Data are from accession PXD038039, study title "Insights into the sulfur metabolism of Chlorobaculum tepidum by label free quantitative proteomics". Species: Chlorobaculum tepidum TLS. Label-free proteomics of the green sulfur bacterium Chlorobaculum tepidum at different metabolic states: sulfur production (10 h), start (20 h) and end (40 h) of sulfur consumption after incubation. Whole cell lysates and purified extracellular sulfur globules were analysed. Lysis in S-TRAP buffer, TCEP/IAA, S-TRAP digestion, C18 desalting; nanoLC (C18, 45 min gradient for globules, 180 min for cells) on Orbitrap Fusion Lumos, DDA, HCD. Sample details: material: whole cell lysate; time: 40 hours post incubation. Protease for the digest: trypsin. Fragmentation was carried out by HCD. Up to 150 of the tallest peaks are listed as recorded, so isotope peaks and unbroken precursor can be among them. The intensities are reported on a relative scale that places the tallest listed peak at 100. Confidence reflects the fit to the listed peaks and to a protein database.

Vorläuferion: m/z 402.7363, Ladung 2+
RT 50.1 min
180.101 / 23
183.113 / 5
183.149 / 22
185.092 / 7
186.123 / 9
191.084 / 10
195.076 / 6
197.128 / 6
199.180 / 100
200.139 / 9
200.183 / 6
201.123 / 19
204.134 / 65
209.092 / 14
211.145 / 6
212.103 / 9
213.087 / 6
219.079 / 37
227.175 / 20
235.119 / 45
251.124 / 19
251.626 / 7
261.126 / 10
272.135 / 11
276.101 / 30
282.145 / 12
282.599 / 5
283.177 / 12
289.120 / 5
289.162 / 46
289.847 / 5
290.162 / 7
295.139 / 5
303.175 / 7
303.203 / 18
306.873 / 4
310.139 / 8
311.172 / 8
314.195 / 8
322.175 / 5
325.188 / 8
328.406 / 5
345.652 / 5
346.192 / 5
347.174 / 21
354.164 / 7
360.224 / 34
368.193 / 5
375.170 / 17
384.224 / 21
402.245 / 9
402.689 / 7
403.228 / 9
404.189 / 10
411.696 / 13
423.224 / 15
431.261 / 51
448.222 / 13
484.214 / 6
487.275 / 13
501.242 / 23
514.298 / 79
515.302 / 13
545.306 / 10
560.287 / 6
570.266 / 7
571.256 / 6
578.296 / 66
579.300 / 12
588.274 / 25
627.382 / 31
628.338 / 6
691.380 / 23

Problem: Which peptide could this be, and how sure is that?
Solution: IIM[+15.9949]AGVGK (0.99)

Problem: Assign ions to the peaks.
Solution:
186.123	y2-H2O
199.180	a2
200.183	a2 isotope
204.134	y2
227.175	b2
276.101	int M[+15.9949]AG
303.203	y3
314.195	y7-CH4SO²⁺
346.192	y7²⁺
360.224	y4
375.170	int M[+15.9949]AGV
431.261	y5
514.298	y6-CH4SO
515.302	y6-CH4SO isotope
578.296	y6
579.300	y6 isotope
627.382	y7-CH4SO
691.380	y7

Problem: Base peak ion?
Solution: The ion at m/z 199.180 is a2, corresponding to the first 2 residues (II), charge 1+, minus CO.

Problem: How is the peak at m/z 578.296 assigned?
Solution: The peak at m/z 578.296 belongs to y6, i.e. the last 6 residues (MAGVGK), charge 1+.

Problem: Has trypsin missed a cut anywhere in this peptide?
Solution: None.

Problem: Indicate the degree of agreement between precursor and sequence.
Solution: The computed m/z is 402.7360; the error is therefore +0.7 ppm.